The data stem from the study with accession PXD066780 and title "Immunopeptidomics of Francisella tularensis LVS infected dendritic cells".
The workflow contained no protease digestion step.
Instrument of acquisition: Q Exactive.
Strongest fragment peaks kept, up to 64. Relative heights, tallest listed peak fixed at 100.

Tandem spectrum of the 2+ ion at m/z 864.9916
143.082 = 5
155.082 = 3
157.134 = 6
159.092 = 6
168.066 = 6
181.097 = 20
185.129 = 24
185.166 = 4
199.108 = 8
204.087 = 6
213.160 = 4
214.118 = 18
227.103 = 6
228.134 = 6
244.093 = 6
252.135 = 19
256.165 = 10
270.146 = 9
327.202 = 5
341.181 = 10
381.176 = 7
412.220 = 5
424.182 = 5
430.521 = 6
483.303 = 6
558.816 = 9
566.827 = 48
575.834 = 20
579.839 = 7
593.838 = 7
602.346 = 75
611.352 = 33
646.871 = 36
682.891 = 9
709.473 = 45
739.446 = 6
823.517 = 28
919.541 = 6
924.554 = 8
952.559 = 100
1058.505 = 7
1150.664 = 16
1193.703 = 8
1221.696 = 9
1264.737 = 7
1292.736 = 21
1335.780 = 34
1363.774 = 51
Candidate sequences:
* NVLRIINEPTAAAIAY [0.90]
PTMs: none; Molecular formula: C78H129N21O23; Calculated mass: 1727.9570 Da; Mass error: +6.7 ppm; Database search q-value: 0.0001; Neutral mass: 1727.969 Da; Stretches of unproven order: N1-V2, P9-T10, I14-Y16
Assigned peaks:
952.56,b8
602.35,b11-H2O++
1363.77,b13
566.83,b10-H2O++
709.47,b6
646.87,b12++
1335.78,a13
611.35,b11++
823.52,b7
185.13,internal-AI
1292.74,b12
181.10,internal-PT-H2O
575.83,b10++
252.14,internal-PTA-H2O
214.12,b2
1150.66,b10
256.17,internal-AAI
341.18,internal-PTAA
1221.70,b11
270.15,internal-PTA
199.11,internal-PT
1193.70,a11
1264.74,a12
157.13,internal-AI-CO
228.13,internal-IN
227.10,internal-EP
244.09,internal-NE
483.30,b4
143.08,internal-AA
412.22,internal-PTAAA
327.20,b3
213.16,internal-VL
185.17,internal-VL-CO